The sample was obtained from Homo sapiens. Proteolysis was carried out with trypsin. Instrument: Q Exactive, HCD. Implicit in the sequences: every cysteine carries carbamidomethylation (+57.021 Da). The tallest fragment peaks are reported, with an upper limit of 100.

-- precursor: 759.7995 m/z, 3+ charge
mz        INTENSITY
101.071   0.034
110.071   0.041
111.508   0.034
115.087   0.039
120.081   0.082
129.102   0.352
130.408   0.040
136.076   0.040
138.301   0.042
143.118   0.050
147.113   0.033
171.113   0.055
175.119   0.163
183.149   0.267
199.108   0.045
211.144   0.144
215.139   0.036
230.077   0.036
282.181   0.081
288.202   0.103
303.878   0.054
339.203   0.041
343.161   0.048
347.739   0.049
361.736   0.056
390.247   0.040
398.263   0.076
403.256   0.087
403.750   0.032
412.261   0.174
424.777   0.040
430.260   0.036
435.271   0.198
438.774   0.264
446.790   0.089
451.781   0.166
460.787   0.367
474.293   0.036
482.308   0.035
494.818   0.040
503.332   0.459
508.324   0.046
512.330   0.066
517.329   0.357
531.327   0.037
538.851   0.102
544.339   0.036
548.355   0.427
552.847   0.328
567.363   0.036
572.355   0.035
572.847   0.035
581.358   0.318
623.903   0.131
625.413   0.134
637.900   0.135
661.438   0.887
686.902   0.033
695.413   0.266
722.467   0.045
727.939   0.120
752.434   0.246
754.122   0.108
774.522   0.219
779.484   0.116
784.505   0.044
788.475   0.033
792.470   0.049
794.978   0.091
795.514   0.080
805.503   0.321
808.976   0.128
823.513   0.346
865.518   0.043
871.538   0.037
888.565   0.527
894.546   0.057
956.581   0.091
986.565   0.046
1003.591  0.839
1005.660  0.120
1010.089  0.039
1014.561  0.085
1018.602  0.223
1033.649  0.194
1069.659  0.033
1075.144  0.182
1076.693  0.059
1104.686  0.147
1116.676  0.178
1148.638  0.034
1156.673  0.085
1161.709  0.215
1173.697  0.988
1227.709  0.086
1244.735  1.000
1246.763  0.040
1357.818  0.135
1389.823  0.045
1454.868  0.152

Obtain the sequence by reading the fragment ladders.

Precursor record: m/z 759.7995 | charge 3+ | neutral mass 2276.377 Da.

The y series goes from the C-terminus, and its starting value is water plus a proton (19.018):
y1 175.119: +156.101 = R
y2 288.202: +113.083 = L/I
y3 435.271: +147.069 = F
y4 548.355: +113.084 = L/I
y5 661.438: +113.083 = L/I
y6 774.522: +113.084 = L/I
y7 888.565: +114.043 = N
y8 1003.591: +115.026 = D
y9 1116.676: +113.085 = L/I
y10 1173.697: +57.021 = G
y11 1244.735: +71.038 = A
y12 1357.818: +113.083 = L/I
y13 1454.868: +97.050 = P
Whole peptide (MH+) minus the last y ion: 822.52 = an unread stretch

b ions, from the N-terminus, starting at a proton (1.007):
b? 512.330: +511.323 = an unread stretch
b? 625.413: +113.083 = L/I
b? 722.467: +97.054 = P
b? 823.513: +101.046 = T
b? 1033.649: +210.136 = tentatively L/I + P, order unknown
b? 1104.686: +71.037 = A
b? 1161.709: +57.023 = G
b? 1389.823: +228.114 = tentatively D + L/I, or E + V, order unknown

The steps fix <gap 511.323>LPTPLAGLDNLLLFLR, where a mass stands for residues that they leave open. I and L are not distinguished.

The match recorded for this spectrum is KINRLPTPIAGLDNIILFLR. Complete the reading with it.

Gap 511.323 -> KINR (511.323)
Calculated mass 2276.373 Da; observed 2276.377 Da.

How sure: 99%
Identified fragments: 175.119 y1 +R, 288.202 y2 +L, 435.271 y3 +F, 548.355 y4 +L, 661.438 y5 +I, 774.522 y6 +I, 888.565 y7 +N, 1003.591 y8 +D, 1116.676 y9 +L, 1173.697 y10 +G, 1244.735 y11 +A, 1357.818 y12 +I, 1454.868 y13 +P, 727.939 y13++, 1018.602 y18++, 1075.144 y19++ +I, 512.330 b4, 625.413 b5 +L, 722.467 b6 +P, 361.736 b6++, 823.513 b7 +T, 412.261 b7++, 460.787 b8++ +P, 1033.649 b9 +I, 517.329 b9++, 1104.686 b10 +A, 552.847 b10++, 1161.709 b11 +G, 581.358 b11++, 637.900 b12++ +L, 1389.823 b13 +D, 695.413 b13++, 752.434 b14++ +N, 808.976 b15++ +I, 865.518 b16++ +I, 531.327 y4-NH3, 871.538 y7-NH3, 986.565 y8-NH3, 1156.673 y10-NH3, 1227.709 y11-NH3, 1010.089 y18-NH3++, 339.203 b3-NH3, 805.503 b7-H2O, 403.256 b7-H2O++, 403.750 b7-NH3++, 451.781 b8-H2O++, 508.324 b9-H2O++, 544.339 b10-NH3++, 572.355 b11-H2O++, 572.847 b11-NH3++, 686.902 b13-NH3++, 795.514 a7, 1005.660 a9, 1076.693 a10, 754.122 p-NH3+++, 143.118 int(GL-CO), 171.113 int(GL), 183.149 int(LP-CO), 199.108 int(PT), 211.144 int(LP), 230.077 int(DN), 282.181 int(PIA), 343.161 int(LDN), 120.081 imm(F)